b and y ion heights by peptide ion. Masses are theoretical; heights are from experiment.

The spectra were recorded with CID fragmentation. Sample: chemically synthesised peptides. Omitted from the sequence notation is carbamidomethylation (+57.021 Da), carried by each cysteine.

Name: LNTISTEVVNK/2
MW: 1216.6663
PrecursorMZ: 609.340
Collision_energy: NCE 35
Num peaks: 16
228.134 158 b2
261.156 105 y2
329.182 184 b3
360.224 131 y3
442.266 158 b4
459.293 105 y4
529.298 53 b5
588.335 79 y5
689.383 210 y6
759.388 53 b7
776.415 999 y7
858.457 53 b8
889.499 315 y8
957.525 105 b9
990.547 526 y9
1071.568 53 b10

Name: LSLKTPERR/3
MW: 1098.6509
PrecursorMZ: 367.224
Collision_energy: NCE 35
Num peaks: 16
166.114 160 y2^2+
175.119 50 y1
201.123 130 b2
279.161 30 y4^2+
320.705 10 b6^2+
329.685 609 y5^2+
331.220 100 y2
385.226 30 b7^2+
393.733 390 y6^2+
442.302 20 b4
450.275 799 y7^2+
463.277 50 b8^2+
493.791 999 y8^2+
557.315 30 y4
658.363 10 y5
769.445 30 b7

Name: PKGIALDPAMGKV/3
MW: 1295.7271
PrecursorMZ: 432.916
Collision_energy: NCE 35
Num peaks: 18
246.181 20 y2
290.694 30 b6^2+
301.670 999 y6^2+
303.203 110 y3
348.208 430 b7^2+
359.184 140 y7^2+
396.261 40 b4
451.244 10 y9^2+
467.298 20 b5
497.773 40 b10^2+
505.280 100 y5
536.297 10 y11^2+
580.382 80 b6
590.331 110 b12^2+
600.344 20 y12^2+
602.333 330 y6
695.409 350 b7
717.360 40 y7

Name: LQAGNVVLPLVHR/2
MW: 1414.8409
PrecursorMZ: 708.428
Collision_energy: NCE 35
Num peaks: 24
242.150 40 b2
312.178 100 y2
313.187 40 b3
370.208 20 b4
411.246 50 y3
466.806 130 y8^2+
484.251 40 b5
524.330 40 y4
583.320 170 b6
587.856 260 y11^2+
621.383 999 y5
651.886 70 y12^2+
682.388 130 b7
734.467 579 y6
795.472 210 b8
833.536 969 y7
892.525 20 b9
932.604 190 y8
1005.609 40 b10
1046.647 80 y9
1103.668 120 y10
1104.678 110 b11
1174.705 280 y11
1241.736 80 b12

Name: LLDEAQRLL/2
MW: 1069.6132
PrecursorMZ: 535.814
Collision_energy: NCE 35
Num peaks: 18
227.175 260 b2
245.186 140 y2
342.202 150 b3
401.287 290 y3
413.725 370 b7^2+
422.730 70 y7^2+
470.267 879 b8^2+
471.245 100 b4
479.272 60 y8^2+
529.346 280 y4
542.282 20 b5
600.383 270 y5
670.341 100 b6
729.425 180 y6
826.442 300 b7
844.452 999 y7
939.526 120 b8
957.536 30 y8

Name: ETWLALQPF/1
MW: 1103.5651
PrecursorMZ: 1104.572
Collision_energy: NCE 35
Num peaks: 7
391.198 20 y3
530.261 30 b4
575.319 10 y5
601.298 120 b5
714.382 330 b6
842.441 999 b7
939.493 50 b8

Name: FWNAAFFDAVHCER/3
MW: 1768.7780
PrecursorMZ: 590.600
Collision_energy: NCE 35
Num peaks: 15
175.119 40 y1
301.129 20 y4^2+
334.155 240 b2
443.695 30 y7^2+
448.198 50 b3
464.192 20 y3
517.230 60 y8^2+
519.235 60 b4
601.251 40 y4
626.282 220 y10^2+
661.801 200 y11^2+
700.320 10 y5
718.822 999 y12^2+
811.862 60 y13^2+
886.384 20 y7

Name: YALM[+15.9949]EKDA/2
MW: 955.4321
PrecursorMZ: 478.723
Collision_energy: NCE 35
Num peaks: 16
205.082 140 y2
235.108 539 b2
333.177 80 y3
348.192 150 b3
361.673 519 y6^2+
376.686 40 b6^2+
397.192 50 y7^2+
434.199 879 b7^2+
462.219 210 y4
495.227 110 b4
609.255 400 y5
624.270 70 b5
722.339 999 y6
752.365 170 b6
793.376 160 y7
867.392 90 b7

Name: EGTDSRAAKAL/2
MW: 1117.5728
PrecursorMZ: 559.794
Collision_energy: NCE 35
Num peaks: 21
203.139 70 y2
288.119 20 b3
331.234 70 y3
359.162 220 b7^2+
394.680 30 b8^2+
402.271 20 y4
403.146 20 b4
416.238 20 y8^2+
458.728 30 b9^2+
466.762 90 y9^2+
473.308 40 y5
494.246 999 b10^2+
495.272 220 y10^2+
629.409 90 y6
646.279 60 b6
716.441 80 y7
717.316 110 b7
788.353 539 b8
831.468 60 y8
916.448 290 b9
989.537 10 y10